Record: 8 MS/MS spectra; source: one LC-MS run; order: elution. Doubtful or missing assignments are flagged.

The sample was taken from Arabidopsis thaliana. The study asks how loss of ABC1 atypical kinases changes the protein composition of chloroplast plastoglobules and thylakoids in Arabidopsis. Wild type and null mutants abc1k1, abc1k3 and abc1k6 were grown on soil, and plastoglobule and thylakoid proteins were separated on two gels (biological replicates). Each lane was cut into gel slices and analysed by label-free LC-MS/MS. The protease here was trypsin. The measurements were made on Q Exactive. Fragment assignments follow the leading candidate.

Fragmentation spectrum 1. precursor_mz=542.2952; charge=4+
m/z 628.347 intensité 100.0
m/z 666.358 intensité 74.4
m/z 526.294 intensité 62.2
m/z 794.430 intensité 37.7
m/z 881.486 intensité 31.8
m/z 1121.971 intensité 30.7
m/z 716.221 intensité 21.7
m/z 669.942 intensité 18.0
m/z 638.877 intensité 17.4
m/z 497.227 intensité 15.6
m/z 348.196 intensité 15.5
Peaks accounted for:
666.358,y5+
881.486,y7+ +SK
526.294,y9++ +GI
628.347,y11++ +GF
Top hit: EATDKPVAVGFGISKPEH[Carbamidomethyl]VK (very weak); or EATDKPVAVGFGISKPE[Carbamidomethyl]HVK (very weak)

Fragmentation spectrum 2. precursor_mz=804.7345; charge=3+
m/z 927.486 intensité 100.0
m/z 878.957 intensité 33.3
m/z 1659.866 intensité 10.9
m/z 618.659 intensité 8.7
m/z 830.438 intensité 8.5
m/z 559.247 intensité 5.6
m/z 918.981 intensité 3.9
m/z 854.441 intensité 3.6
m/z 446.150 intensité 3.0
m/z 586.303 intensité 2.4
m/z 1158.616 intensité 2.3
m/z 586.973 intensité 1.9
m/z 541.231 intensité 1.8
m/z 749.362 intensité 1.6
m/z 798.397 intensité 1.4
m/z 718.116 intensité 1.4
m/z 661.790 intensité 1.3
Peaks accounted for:
1659.866,y17+
830.438,y17++
878.957,y18++ +P
927.486,y19++ +P
559.247,b6+
918.981,y19-NH3++
541.231,b6-H2O+
Top hit: IGGESDPPPSSSGSGGDDKQIALLK (weak)

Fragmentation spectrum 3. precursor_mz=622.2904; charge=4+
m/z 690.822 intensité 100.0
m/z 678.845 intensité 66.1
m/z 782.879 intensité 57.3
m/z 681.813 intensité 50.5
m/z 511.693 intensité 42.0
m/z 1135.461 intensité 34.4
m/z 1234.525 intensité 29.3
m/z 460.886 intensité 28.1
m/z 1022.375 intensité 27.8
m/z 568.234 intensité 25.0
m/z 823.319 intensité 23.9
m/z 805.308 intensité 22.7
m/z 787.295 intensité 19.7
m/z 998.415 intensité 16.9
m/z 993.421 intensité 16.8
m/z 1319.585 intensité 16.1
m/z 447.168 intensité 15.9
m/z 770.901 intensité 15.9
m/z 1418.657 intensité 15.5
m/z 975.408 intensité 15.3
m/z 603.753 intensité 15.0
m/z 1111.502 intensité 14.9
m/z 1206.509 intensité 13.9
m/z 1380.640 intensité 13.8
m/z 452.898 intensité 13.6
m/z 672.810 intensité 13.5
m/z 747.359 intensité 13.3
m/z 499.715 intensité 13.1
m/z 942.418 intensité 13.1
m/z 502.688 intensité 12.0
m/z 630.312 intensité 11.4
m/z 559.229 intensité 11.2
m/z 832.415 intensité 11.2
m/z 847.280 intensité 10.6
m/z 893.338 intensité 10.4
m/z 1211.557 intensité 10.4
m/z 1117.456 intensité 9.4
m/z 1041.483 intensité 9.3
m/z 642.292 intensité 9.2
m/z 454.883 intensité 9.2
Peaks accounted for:
942.418,y8+
642.292,y12++
1380.640,y13+ +P
690.822,y13++
460.886,y13+++
747.359,y14++ +L
782.879,y15++ +A
832.415,y16++ +V
823.319,b9+
993.421,b11+ +VA
681.813,y13-H2O++
805.308,b9-H2O+
975.408,b11-H2O+
Top hit: GGSTGYDNAVALPAGGRGDEEELVK plus an aluminium ion in place of three protons (+23.958 Da), site not determined (weak)

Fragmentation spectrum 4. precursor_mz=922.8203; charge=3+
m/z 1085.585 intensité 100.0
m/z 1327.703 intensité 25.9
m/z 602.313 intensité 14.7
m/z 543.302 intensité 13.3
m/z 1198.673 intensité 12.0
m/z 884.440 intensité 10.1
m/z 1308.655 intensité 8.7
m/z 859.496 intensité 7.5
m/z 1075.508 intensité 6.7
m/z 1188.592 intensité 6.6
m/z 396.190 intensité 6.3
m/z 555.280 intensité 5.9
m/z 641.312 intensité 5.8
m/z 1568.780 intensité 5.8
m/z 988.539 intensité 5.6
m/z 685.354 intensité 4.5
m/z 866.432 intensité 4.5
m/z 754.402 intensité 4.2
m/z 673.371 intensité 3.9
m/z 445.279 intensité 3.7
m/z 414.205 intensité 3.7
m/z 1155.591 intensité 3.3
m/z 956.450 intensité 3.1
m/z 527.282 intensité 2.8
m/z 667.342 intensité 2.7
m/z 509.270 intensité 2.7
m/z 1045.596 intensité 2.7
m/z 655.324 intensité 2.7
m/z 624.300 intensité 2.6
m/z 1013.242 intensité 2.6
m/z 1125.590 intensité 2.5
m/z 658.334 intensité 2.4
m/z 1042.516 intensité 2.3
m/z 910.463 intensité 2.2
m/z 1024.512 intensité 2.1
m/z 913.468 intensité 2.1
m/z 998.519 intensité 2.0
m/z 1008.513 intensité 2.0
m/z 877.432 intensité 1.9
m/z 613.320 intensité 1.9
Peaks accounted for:
445.279,y4+
859.496,y8+
988.539,y9+ +E
1085.585,y10+ +P
543.302,y10++
1198.673,y11+ +I
1327.703,y12+ +E
414.205,b4+
527.282,b5+ +I
685.354,b7+ +GT
910.463,b9+ +PQ
1568.780,b15+
396.190,b4-H2O+
509.270,b5-H2O+
667.342,b7-H2O+
1308.655,b13-H2O+
555.280,internal PQLTD
Top hit: EQGVIGTPQLTDSIEIPESVEVLGQK (strong)

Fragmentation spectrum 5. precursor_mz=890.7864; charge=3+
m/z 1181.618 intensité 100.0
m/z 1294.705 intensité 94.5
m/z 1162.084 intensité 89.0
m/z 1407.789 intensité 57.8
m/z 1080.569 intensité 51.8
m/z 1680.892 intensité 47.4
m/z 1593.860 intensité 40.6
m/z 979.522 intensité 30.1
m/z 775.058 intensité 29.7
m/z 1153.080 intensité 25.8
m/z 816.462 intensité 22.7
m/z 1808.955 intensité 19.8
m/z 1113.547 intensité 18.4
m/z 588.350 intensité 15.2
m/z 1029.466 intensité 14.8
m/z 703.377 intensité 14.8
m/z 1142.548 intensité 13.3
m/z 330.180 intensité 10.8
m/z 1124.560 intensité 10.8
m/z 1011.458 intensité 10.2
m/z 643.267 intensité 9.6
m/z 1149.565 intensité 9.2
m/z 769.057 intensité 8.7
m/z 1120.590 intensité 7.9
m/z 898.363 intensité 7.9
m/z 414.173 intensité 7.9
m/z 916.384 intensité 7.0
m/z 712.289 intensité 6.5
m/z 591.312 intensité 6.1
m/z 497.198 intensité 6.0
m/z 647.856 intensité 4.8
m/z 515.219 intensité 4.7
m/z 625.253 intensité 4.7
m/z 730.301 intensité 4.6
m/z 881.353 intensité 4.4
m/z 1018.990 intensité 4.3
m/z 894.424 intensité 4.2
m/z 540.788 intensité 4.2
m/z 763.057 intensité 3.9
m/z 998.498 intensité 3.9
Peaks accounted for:
588.350,y4+
703.377,y5+ +D
816.462,y6+ +L
979.522,y7+ +Y
1080.569,y8+ +T
540.788,y8++
1181.618,y9+ +T
591.312,y9++
1294.705,y10+ +L
647.856,y10++
1407.789,y11+ +L
1593.860,y12+ +W
1680.892,y13+ +S
1808.955,y14+ +Q
1113.547,y18++
1162.084,y19++ +P
775.058,y19+++
1153.080,y19-H2O++
330.180,b3-H2O+
643.267,internal PSDNTQ
Top hit: FSLPSDNTQSWLLTTYLDK[Carbamidomethyl]DLR (moderate)

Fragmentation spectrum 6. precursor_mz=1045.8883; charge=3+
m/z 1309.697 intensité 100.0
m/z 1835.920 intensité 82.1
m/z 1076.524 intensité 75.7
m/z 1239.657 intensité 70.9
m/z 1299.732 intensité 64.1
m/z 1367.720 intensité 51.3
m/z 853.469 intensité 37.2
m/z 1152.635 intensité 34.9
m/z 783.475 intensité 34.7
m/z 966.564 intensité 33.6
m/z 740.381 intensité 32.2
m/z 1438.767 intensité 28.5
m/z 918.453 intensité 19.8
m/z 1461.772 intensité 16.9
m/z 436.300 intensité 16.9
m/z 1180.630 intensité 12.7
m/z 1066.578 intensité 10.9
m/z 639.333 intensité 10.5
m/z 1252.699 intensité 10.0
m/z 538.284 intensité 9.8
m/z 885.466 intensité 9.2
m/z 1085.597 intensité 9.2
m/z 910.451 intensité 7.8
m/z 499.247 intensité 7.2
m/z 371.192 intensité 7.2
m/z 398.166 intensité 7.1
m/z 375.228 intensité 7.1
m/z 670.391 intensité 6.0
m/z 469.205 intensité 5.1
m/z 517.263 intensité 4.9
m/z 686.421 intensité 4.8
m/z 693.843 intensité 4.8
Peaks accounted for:
375.228,y3+ +LDK
538.284,y4+ +Y
639.333,y5+ +T
740.381,y6+ +T
853.469,y7+ +L
966.564,y8+ +L
1152.635,y9+ +W
1239.657,y10+ +S
1367.720,y11+ +Q
1438.767,y12+ +A
1835.920,y16+
918.453,y16++
1309.697,y23++
517.263,b5+
1299.732,b12+
371.192,b4-H2O+
499.247,b5-H2O+
1076.524,b20-NH3++
398.166,internal PADN
469.205,internal PADNA
670.391,internal PPLKFS
686.421,internal PLKFSL
Top hit: TISSQPPLKFSLPADNAQSWLLTTYLDK selected as M+1 (strong)

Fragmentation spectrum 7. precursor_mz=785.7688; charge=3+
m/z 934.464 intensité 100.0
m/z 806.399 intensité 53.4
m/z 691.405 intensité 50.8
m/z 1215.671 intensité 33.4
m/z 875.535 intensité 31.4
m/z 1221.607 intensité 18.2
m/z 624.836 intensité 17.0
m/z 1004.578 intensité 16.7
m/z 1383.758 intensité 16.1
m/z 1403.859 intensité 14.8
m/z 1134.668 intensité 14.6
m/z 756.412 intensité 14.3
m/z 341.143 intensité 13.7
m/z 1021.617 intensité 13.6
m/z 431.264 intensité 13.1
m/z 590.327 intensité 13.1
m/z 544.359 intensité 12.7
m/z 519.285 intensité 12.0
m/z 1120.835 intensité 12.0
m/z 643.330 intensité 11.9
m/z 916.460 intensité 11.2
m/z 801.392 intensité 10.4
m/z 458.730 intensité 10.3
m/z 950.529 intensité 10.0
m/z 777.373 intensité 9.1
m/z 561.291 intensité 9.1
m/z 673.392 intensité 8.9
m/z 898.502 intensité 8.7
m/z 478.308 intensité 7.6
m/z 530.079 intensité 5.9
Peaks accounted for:
519.285,y5+
590.327,y6+ +A
806.399,y8+ +DT
934.464,y9+ +Q
1221.607,y12+ +TSV
950.529,y18++
1021.617,b9+
1134.668,b10+ +L
916.460,y9-H2O+
458.730,y9-H2O++
1004.578,b9-NH3+
Top hit: IDLNPIK[Carbamidomethyl]GLLTSVQDTASSVAR (very weak)

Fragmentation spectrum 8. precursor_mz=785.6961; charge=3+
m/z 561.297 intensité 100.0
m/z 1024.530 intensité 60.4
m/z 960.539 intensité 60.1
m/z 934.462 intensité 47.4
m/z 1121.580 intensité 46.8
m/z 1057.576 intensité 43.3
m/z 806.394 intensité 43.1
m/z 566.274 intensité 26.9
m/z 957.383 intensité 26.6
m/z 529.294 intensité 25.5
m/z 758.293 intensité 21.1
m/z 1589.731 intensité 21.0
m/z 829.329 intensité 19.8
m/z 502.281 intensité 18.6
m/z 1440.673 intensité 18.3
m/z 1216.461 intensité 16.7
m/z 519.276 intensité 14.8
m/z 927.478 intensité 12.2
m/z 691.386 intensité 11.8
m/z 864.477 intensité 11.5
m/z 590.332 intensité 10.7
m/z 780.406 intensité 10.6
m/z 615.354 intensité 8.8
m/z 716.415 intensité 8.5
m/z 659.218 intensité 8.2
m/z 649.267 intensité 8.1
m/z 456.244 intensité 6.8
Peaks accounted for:
566.274,y4+
780.406,y6+ +TL
927.478,y7+ +F
1024.530,y8+ +P
1121.580,y9+ +P
561.297,y9++
659.218,b6+
758.293,b7+ +V
829.329,b8+ +A
957.383,b9+ +Q
1057.576,y9-CH4SO+
529.294,y9-CH4SO++
Top hit: DGVSFEVAQYNPPFTLPFM[Oxidation]R with an aluminium ion in place of three protons (+23.958 Da) (unlocalised) (very weak)